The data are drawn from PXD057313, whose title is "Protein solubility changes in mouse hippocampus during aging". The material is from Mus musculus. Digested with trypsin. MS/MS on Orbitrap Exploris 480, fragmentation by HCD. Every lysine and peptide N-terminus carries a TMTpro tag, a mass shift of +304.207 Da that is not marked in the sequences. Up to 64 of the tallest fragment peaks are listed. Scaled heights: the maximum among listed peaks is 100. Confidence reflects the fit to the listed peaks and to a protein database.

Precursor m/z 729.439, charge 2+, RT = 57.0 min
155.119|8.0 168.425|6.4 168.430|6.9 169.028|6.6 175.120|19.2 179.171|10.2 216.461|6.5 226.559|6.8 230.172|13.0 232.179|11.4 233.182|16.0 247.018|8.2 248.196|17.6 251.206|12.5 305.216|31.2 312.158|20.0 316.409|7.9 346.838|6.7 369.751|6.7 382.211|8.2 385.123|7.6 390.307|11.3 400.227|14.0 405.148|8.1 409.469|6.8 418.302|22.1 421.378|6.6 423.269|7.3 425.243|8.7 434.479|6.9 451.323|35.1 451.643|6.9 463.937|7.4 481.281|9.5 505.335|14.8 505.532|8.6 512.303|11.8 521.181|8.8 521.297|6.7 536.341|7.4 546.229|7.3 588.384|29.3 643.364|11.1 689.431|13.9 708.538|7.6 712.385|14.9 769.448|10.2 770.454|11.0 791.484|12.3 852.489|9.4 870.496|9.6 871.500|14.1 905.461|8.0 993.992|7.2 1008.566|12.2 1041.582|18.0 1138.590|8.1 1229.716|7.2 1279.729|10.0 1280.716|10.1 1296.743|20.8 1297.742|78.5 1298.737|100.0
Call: LSYTTHK (0.95)
PTMs: only the fixed ones
Chemical formula: C54[13C]14H110N12[15N]4O18
Calculated mass: 1456.8535 Da
Explained intensity: 21%
Bonds covered: 5 of 6
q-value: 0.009
Protein match: Brain-enriched guanylate kinase-associated protein (Begain, Q68EF6)
Taxon: Mus musculus
Observed mass: 1456.863 Da
Peak labels: intact tag = 305.216; a1 = 390.307; b1 = 418.302; y1 = 451.323; b2 = 505.335; y2 = 588.384; y3 = 689.431; b4 = 769.448; b5-H2O = 852.489; b5 = 870.496